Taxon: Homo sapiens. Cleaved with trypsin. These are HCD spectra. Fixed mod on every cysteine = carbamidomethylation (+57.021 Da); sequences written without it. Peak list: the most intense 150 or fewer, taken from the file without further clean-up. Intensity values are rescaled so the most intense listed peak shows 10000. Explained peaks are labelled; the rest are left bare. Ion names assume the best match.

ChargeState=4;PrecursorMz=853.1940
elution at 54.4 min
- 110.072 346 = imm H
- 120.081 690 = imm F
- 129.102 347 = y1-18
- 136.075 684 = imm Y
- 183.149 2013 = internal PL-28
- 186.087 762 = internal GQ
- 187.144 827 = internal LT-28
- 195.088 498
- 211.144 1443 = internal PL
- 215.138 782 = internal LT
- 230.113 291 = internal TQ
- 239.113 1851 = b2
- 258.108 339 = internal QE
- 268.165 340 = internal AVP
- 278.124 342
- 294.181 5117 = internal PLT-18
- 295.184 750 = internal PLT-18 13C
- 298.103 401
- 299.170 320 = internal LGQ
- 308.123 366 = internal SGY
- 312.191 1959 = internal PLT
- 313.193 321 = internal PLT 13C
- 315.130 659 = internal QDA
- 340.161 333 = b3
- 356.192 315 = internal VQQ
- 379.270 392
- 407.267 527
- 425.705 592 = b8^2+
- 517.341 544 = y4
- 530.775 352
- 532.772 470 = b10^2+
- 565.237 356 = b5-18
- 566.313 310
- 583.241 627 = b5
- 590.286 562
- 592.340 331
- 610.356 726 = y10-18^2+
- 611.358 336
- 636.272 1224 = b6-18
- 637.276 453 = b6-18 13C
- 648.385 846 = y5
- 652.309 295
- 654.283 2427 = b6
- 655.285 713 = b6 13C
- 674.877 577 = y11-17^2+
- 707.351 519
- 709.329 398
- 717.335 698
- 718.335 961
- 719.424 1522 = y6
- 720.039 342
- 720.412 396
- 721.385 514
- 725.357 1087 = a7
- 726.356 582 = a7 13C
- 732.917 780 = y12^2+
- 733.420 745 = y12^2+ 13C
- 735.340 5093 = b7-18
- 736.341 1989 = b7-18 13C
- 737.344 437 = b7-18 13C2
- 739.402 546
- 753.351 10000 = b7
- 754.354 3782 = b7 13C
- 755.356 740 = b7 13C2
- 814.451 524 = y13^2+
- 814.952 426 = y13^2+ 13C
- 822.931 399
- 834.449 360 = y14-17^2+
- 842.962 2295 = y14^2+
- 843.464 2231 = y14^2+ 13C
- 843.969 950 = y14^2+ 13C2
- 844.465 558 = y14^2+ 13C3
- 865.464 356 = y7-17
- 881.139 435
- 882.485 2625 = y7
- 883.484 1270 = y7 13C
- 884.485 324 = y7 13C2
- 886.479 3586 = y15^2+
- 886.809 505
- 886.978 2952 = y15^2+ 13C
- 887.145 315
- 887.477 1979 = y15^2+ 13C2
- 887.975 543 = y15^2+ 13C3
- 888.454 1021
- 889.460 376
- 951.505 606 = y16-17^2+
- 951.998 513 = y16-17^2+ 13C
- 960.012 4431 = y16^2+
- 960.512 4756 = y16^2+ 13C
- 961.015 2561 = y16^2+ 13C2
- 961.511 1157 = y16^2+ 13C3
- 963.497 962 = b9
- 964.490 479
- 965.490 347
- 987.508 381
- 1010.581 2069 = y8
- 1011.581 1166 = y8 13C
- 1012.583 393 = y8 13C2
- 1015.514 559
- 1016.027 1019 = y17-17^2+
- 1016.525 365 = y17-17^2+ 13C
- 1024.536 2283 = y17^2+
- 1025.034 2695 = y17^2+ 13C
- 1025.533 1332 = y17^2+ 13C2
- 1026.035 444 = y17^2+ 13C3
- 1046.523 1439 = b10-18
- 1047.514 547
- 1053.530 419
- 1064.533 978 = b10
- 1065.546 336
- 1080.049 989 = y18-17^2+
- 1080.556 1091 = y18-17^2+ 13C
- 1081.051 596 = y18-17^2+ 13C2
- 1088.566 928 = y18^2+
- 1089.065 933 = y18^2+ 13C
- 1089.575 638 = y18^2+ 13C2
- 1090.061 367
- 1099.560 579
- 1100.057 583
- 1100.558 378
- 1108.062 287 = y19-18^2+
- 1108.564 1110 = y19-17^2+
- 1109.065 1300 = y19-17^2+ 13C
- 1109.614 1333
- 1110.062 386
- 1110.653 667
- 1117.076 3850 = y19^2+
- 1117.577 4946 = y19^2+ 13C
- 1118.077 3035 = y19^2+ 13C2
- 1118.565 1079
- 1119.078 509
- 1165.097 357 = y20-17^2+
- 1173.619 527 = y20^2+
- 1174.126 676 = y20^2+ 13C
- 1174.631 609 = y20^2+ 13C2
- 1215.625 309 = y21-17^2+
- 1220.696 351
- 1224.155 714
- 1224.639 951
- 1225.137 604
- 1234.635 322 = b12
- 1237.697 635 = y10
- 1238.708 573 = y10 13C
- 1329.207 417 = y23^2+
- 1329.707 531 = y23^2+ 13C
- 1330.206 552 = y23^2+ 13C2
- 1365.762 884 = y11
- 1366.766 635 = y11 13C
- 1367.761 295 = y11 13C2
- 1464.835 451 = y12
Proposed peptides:
  THTQDAVPLTLGQEFSGYVQQVKYAMTRIK, very strong
Mods: none
Molecular formula: C152H241N41O46S
Theoretical neutral mass: 3408.7500 Da
Precursor error: -0.9 ppm
Bonds covered: 23 of 29
Residues whose order the peaks leave open: T1-H2, Q4-D5, Q21-V22, T27-K30